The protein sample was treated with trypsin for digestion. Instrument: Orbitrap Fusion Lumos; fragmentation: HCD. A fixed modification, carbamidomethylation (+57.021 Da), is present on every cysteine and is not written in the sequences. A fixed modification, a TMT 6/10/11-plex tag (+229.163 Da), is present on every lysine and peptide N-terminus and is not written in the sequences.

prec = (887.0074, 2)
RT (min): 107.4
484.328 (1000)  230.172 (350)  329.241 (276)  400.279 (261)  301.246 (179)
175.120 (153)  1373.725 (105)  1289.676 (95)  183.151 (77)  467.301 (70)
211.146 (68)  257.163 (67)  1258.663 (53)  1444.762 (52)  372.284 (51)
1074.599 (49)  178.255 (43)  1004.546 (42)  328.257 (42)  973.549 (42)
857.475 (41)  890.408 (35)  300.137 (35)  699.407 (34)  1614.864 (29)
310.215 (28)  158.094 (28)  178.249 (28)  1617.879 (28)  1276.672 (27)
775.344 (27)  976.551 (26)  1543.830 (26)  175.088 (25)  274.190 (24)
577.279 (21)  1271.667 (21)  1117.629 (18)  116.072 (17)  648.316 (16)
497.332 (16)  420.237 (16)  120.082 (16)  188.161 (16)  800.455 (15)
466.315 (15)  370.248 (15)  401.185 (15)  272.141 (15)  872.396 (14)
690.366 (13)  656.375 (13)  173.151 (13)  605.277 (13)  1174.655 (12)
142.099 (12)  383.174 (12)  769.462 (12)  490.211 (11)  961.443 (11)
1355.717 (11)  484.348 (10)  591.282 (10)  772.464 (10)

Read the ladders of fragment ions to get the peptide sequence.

The precursor m/z of 887.0074 at charge 2+ translates to a neutral mass of 1772.000 Da.

y ions, from the C-terminus, starting at water plus a proton (19.018):
y1 175.120: +156.102 = R
y2 274.190: +99.070 = V
y4 484.328: +210.138 = a gap that fits L/I + P (order open)
y6 656.375: +172.047 = a gap that fits D + G (order open)
y7 769.462: +113.087 = L/I
y9 973.549: +204.087 = a gap that fits F + G (order open)
y10 1074.599: +101.050 = T
y? 1276.672: +202.073 = a gap that fits A + M, or D + S (order open)
y? 1373.725: +97.053 = P
y? 1444.762: +71.037 = A
Mass difference, last y ion to MH+: 328.25 = V with the terminal +229.16

From a start of one proton (1.007), the b ions read from the N-terminal end:
b1 329.241: +328.234 = V with the terminal +229.16
b2 400.279: +71.038 = A
b3 497.332: +97.053 = P
b? 699.407: +202.075 = a gap that fits A + M, or D + S (order open)
b? 800.455: +101.048 = T
b? 857.475: +57.020 = G
b? 1004.546: +147.071 = F
b? 1117.629: +113.083 = L/I
b? 1174.655: +57.026 = G
b? 1289.676: +115.021 = D

These steps get as far as VAP[202.075 Da]TGFLGD[210.138 Da]VR, leaving the gaps open. Read L as L or I.

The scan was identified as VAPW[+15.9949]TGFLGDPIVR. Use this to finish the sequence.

- W[+15.9949]: calculated 202.074, observed 202.075
- PI: calculated 210.137, observed 210.138
Calculated mass 1771.982 Da; observed 1772.000 Da.

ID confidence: 90%
Explained peaks: 175.120 (y1); 274.190 (y2); 484.328 (y4); 656.375 (y6); 769.462 (y7); 973.549 (y9); 1074.599 (y10); 1276.672 (y11); 1373.725 (y12); 1444.762 (y13); 329.241 (b1); 400.279 (b2); 497.332 (b3); 699.407 (b4); 800.455 (b5); 857.475 (b6); 1004.546 (b7); 1117.629 (b8); 1174.655 (b9); 1289.676 (b10); 158.094 (y1-NH3); 257.163 (y2-NH3); 370.248 (y3-NH3); 466.315 (y4-H2O); 467.301 (y4-NH3); 1258.663 (y11-H2O); 1355.717 (y12-H2O); 1271.667 (b10-H2O); 301.246 (a1); 372.284 (a2); 772.464 (a5); 976.551 (a7); 183.151 (PI-CO internal); 211.146 (PI internal); 272.141 (PW[+15.9949]-CO internal); 300.137 (PW[+15.9949] internal); 310.215 (PIV internal); 383.174 (PW[+15.9949]T-H2O internal); 401.185 (PW[+15.9949]T internal); 605.277 (PW[+15.9949]TGF internal); 120.082 (imm(F)); 230.172 (whole tag)